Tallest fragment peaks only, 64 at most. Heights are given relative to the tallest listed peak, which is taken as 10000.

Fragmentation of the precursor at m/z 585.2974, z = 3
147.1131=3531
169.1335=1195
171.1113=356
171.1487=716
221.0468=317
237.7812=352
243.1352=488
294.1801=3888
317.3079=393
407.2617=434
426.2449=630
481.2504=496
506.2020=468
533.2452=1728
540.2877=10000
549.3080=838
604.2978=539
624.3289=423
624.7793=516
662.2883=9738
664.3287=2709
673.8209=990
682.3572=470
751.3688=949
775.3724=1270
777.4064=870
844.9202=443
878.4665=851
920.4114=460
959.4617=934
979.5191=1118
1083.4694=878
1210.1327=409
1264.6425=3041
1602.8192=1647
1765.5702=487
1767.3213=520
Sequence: NRFDEITTLDLGTMK (confidence 99%)
Monoisotopic mass: 1752.8716 Da; Share of listed intensity explained: 45%; Bond coverage: 8 of 14; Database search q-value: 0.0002
Assigned peaks:
y1 147.11
internal-LG 171.11
internal-EI 243.14
y9-H2O^2 481.25
b4 533.25
y5 549.31
b5 662.29
y6 664.33
b6 775.37
y7 777.41
y8 878.47
b8-H2O 959.46
y9 979.52

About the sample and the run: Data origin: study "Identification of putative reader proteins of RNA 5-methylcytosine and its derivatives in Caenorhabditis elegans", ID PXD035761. Taxonomy: Caenorhabditis elegans. Whole-worm lysate pulldown with biotinylated modified RNA baits; TCEP reduction, iodoacetamide alkylation, Lys-C/trypsin digestion, C18 desalting; nano RP-LC (50 cm EASY-Spray C18, 4 h gradient) on Q Exactive, DDA top-15 HCD; MaxQuant, iBAQ. Recorded for this sample: material: whole worm lysate, RNA bait pulldown; time: gravid adult; medium: NGM plates with E. coli HB101. Proteins were proteolysed with trypsin. The spectra were recorded on Q Exactive. Charge deconvolution was applied to those fragments whose charge was readable.